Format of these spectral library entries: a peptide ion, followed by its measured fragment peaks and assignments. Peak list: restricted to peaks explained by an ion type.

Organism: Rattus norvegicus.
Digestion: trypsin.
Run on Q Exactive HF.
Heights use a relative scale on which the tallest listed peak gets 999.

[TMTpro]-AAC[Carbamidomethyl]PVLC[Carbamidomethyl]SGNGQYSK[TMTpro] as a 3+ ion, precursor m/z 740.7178
136.076[38] imm Y
305.215[76] intact tag
316.125[36] SGNG internal
376.252[92] b1
447.289[166] b2
451.320[267] y1
538.352[496] y2
579.325[87] a3
607.319[999] b3
701.416[482] y3
704.372[135] b4
775.446[288] a5
803.441[769] b5
812.447[37] y4-NH3
829.475[55] y4
888.530[40] a6
916.525[389] b6
1000.538[35] y6
1040.533[38] y7-NH3
1048.561[36] a7
1057.562[52] y7
1076.556[87] b7
1127.563[48] y8-NH3
1144.591[71] y8
1287.595[39] y9-NH3
1304.623[52] y9
1391.673[60] b11
Confidence: 99%

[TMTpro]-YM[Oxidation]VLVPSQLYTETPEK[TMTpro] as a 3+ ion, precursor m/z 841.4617
136.076[56] imm Y
185.092[23] PS internal
231.097[25] TE internal
295.140[112] PSQ-H2O internal
305.215[25] intact tag
313.151[191] PSQ internal
426.235[107] PSQL internal
451.320[148] y1
468.278[49] b1
580.362[76] y2
589.298[29] PSQLY internal
615.313[133] b2
650.383[47] b3-CH4SO
677.415[755] y3
686.386[31] a3
714.382[289] b3
760.453[26] y4-H2O
763.468[126] b4-CH4SO
778.463[218] y4
799.472[36] a4
827.465[506] b4
862.536[194] b5-CH4SO
889.495[30] y5-H2O
898.539[65] a5
907.506[69] y5
926.534[999] b5
990.543[26] y6-H2O
1008.554[98] y6
1110.621[22] b7
1153.607[26] y7-H2O
1171.616[55] y7
1238.677[43] b8
1351.761[67] b9
Confidence: 99%

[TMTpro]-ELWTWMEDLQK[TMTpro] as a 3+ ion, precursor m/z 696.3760
159.092[999] imm W
305.214[175] intact tag
376.117[125] MED internal
434.257[210] b1
451.320[995] y1
547.341[311] b2
561.369[107] y2-H2O
562.352[297] y2-NH3
579.379[506] y2
692.463[160] y3
705.423[147] a3
733.420[527] b3
807.489[194] y4
816.458[646] b4-H2O
834.467[952] b4
936.535[125] y5
992.552[121] a5
1002.537[220] b5-H2O
1020.548[243] b5
Confidence: 99%